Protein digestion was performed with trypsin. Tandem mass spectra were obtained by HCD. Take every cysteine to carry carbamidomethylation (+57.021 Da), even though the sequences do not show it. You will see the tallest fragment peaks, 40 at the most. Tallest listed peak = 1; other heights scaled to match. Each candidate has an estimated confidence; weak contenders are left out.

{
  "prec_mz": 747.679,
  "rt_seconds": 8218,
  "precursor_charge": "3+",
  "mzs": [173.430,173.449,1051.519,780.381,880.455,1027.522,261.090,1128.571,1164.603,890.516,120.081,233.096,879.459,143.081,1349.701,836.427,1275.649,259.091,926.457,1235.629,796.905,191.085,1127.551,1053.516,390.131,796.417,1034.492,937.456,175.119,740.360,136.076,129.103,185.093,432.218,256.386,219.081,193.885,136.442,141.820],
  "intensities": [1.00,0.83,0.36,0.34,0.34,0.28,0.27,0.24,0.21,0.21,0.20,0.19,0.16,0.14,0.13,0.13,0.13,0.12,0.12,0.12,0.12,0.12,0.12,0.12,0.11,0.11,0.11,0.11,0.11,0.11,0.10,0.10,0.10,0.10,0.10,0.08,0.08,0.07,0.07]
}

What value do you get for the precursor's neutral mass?
2240.015 Da, the result of (m/z minus 1.00728) times 3.

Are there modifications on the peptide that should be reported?
No, none to report.

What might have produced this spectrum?
1. EMMEEIENAINTFKEEQR (very high, 98%)

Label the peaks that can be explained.
y1+ = 175.119 | y3+ = 432.218 | y6+ = 836.427 | y7+ = 937.456 | y8+ = 1051.519 | y9+ = 1164.603 | y10+ = 1235.629 | y11+ = 1349.701 | y13++ = 796.417 | b2+ = 261.090 | y8-NH3+ = 1034.492 | a2+ = 233.096 | int(MEE) = 390.131 | Imm-F = 120.081

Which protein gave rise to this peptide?
Coiled-coil domain-containing protein 112 (Ccdc112, A0AUP1), residues 74 to 91.

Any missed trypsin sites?
n = 1; after K14.

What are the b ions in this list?
b2.